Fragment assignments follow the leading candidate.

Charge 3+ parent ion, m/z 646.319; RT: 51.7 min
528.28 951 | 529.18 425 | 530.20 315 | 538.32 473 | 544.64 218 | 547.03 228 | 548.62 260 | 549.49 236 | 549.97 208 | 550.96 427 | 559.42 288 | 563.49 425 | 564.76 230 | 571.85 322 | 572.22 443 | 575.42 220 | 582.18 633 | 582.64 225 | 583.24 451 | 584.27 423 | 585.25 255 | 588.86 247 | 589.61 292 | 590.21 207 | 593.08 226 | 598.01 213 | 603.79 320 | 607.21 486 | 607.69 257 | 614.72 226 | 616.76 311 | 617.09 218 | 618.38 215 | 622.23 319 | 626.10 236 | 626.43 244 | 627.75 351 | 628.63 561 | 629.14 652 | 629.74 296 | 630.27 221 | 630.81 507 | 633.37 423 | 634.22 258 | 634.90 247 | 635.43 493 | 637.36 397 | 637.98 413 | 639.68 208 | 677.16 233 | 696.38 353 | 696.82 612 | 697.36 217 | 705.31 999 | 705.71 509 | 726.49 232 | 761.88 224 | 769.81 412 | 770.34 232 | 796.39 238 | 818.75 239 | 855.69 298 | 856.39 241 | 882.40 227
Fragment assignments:
* 705.31 = y13++
* 528.28 = b5+ or y9++
* 628.63 = y11++
* 769.81 = y14++
* 571.85 = y10++
* 856.39 = y7+
* 677.16 = y12++
ID: GVEIEGPLSAQTNWDIAH
ID confidence: 40%
Other contenders: none

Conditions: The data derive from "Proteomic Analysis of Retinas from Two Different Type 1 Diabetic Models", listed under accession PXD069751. The sample under study is from Mus musculus. The digesting enzyme was trypsin. Instrument: Orbitrap Eclipse; fragmentation: CID. Fragment m/z values are accurate only to about 0.5.